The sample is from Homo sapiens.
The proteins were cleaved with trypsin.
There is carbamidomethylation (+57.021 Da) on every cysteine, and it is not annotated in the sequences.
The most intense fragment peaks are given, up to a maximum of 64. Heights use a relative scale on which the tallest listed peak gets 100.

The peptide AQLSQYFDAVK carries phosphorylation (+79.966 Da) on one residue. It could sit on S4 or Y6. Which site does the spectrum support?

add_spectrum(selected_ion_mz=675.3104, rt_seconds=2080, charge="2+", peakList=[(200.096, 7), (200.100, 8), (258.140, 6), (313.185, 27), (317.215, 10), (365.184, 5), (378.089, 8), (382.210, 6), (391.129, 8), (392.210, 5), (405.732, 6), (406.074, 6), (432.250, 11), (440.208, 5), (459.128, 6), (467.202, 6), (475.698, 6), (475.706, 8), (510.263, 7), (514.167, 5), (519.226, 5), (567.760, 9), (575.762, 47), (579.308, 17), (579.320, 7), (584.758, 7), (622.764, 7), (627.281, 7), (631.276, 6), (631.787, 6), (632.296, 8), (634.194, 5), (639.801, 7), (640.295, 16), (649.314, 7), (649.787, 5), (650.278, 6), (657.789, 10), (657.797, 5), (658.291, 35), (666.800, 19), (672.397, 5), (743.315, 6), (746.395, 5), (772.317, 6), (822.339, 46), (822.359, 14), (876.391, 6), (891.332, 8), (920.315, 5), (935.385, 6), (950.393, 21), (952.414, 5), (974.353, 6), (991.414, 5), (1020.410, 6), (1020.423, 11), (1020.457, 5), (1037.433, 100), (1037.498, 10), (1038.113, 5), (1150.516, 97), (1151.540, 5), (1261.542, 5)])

Compatible with y7++ at 475.706, y6 at 822.339 and y7 at 950.393: Y6. Not compatible: S4. Site: Y6. Peptide: AQLSQY(+79.97)FDAVK.

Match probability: 99%
Assignments: 1037.433 y8, 1150.516 y9, 575.762 y9++, 822.339 y6, 313.185 b3, 950.393 y7, 666.800 precursor-NH3++, 579.308 y5, 432.250 y4, 317.215 y3, 475.706 y7++, 200.100 b2, 639.801 y10++, 510.263 b5-H2O, 631.276 y10-NH3++, 459.128 internal SQY(+79.97), 1020.410 y8-NH3, 382.210 b4-H2O, 1261.542 y10-NH3, 519.226 y8++, 634.194 internal QY(+79.97)FD